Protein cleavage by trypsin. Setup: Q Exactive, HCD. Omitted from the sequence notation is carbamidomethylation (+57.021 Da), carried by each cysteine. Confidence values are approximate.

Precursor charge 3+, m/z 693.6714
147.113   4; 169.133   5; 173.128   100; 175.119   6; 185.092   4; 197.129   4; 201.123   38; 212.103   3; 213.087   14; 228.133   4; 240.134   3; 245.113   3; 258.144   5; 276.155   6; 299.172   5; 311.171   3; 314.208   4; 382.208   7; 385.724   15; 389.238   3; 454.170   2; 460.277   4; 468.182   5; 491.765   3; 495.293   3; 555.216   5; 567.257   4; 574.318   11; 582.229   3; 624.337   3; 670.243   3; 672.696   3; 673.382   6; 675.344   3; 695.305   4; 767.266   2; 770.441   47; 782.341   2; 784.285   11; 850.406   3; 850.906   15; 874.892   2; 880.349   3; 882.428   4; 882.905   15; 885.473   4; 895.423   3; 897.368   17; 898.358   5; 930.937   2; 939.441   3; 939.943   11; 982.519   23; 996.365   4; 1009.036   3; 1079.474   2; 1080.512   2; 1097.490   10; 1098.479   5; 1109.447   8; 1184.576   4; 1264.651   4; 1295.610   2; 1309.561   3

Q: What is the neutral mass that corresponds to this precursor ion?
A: Neutral mass = 3 × (m/z − 1.00728) = 2077.992 Da.

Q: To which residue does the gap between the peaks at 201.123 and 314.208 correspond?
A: A gap of 113.085 fits leucine or isoleucine (L/I), residue mass 113.084.

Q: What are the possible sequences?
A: SIINDSHQSDPDPVNAIEK
Estimated confidence: 99%
Runners-up: -

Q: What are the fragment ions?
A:
147.11  y1
169.13  int PV-CO
173.13  a2
185.09  int DP-CO
197.13  int PV
201.12  b2
213.09  int DP
228.13  int IN
258.14  y2-H2O
276.16  y2
299.17  int NAI
311.17  int PVN
314.21  b3
382.21  int PVNA
385.72  y7 2+
389.24  y3
454.17  int NDSH
460.28  y4
468.18  int DSHQ
491.77  y9 2+
495.29  int PVNAI
574.32  y5
624.34  int PVNAIE
673.38  y6
695.31  b13-NH3 2+
770.44  y7
874.89  y16-NH3 2+
885.47  y8
895.42  b8
930.94  y17-H2O 2+
939.94  y17 2+
982.52  y9
1079.47  b10-H2O
1080.51  y10-NH3
1097.49  b10
1184.58  y11
1295.61  y12-NH3
1309.56  b12

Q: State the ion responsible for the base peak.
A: Identity of m/z 173.128: a2 - the first 2 residues (SI), charge 1+, minus CO.